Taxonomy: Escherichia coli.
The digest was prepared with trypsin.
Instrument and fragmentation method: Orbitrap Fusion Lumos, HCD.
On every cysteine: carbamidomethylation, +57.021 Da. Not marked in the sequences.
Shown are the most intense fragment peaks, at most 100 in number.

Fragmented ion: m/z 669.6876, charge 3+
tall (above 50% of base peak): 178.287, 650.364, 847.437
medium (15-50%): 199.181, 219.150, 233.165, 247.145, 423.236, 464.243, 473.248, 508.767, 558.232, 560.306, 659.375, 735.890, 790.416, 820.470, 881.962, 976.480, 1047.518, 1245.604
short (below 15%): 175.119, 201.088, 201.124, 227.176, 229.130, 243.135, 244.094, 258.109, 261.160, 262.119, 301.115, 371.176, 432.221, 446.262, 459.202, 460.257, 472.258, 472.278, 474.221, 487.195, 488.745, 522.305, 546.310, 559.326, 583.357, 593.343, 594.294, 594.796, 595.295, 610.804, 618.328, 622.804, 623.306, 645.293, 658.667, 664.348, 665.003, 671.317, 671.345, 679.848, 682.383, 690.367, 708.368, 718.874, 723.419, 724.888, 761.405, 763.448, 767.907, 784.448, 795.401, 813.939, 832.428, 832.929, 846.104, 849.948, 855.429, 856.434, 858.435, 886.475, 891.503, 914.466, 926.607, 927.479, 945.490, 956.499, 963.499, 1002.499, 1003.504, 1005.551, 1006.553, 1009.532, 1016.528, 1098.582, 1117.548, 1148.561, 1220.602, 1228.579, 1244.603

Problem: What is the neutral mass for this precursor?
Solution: Neutral mass: 2006.041 Da; formula: (m/z − 1.00728) × 3.

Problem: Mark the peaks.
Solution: y1+ 175.119 | y3+ 423.236 | y4+ 522.305 | y5+ 593.343 | y6+ 650.364 | y7+ 763.448 | y8+ 820.470 | y9+ 891.503 | y9++ 446.262 | y10+ 1005.551 | y16+++ 594.294 | b2+ 227.176 | b5+ 645.293 | b7+ 855.429 | b8+ 1002.499 | b11+ 1244.603 | a2+ 199.181 | internal CPL 371.176 | internal PLFN 472.258 | b7+ isotope 856.434 | y10+ isotope 1006.553

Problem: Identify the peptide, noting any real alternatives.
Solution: LLEECPLFNAGIGAVFTR
Conf.: 99%
Likely co-fragmented peptide: LFAQVMATTAEGMVNDALK (3+, m/z 670.68): b2+ 261.160 | b4+ 460.257 | b5+ 559.326 | y5+ 560.306 | y6+ 659.375 | b6+ 690.367 | b7+ 761.405 | y7+ 790.416 | y8+ 847.437 | b9+ 963.499 | y9+ 976.480 | y10+ 1047.518 | y11+ 1148.561 | b12+ 1220.602